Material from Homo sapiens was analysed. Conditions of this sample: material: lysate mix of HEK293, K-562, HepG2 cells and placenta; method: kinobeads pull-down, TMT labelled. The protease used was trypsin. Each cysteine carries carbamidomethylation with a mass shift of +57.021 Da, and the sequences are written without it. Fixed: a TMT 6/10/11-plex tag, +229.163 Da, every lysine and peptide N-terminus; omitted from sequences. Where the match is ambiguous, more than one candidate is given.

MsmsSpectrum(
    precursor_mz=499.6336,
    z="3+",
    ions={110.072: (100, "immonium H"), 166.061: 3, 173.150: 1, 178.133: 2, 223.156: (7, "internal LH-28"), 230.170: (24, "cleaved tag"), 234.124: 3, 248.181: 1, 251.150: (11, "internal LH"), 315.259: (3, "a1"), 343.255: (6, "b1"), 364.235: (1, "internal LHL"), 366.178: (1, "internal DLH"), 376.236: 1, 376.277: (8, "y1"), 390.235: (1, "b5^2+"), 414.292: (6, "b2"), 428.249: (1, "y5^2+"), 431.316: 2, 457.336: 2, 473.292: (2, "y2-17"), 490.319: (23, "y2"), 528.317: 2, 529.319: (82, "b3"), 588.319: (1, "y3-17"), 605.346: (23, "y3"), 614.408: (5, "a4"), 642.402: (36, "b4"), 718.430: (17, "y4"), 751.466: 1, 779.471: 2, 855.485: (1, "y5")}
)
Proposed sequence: LADLHLDNK
How sure: almost certain
Modifications: only the fixed ones | Calculated monoisotopic mass: 1495.8764 Da | Share of listed intensity explained: 95% | Bond coverage: 8 of 8 | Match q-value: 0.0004 | From protein: Ketosamine-3-kinase (FN3KRP, Q9HA64) | Location: 107-115 | Observed mass: 1495.879 Da